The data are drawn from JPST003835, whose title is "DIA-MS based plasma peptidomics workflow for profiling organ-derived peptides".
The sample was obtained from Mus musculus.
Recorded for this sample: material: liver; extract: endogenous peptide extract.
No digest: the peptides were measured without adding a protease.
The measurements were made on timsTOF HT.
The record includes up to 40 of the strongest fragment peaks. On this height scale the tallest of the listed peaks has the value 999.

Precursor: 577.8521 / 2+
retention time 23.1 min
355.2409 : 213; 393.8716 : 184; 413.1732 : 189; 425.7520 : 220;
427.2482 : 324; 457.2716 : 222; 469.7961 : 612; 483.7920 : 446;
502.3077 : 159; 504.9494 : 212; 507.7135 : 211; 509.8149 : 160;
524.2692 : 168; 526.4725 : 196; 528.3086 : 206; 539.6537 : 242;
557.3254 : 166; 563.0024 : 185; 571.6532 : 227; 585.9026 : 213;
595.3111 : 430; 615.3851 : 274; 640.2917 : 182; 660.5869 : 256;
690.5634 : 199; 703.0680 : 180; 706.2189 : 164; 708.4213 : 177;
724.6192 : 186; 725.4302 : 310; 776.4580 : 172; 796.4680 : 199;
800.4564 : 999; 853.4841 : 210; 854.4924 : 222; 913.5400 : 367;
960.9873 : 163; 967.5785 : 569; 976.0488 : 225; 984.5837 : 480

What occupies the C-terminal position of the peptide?
Glycine, G.

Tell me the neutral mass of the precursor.
It comes to 1153.690 Da, via (m/z − 1.00728) × 2.

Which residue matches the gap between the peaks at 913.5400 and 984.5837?
The distance between the peaks is 71.0437, which fits the residue mass of alanine (A), 71.0371.

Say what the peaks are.
- y6, 615.3851
- y8, 800.4564
- y9, 913.5400
- y9²⁺, 457.2716
- y10, 984.5837
- y11²⁺, 528.3086
- b4, 355.2409
- b8, 796.4680
- b9, 853.4841
- b9²⁺, 427.2482
- b10²⁺, 483.7920
- b9 iso1, 854.4924

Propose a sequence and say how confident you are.
VAALGQKQGILG
Assignment confidence: firm, 99%
Not ruled out: none

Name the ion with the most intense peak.
Ion y8 is the peak at m/z 800.4564: the last 8 residues (GQKQGILG), charge 1+.

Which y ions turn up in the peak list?
y6, y8, y9, y10 and y11.

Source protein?
Cell cycle and apoptosis regulator protein 2 (Ccar2, Q8VDP4), residues 132 to 143.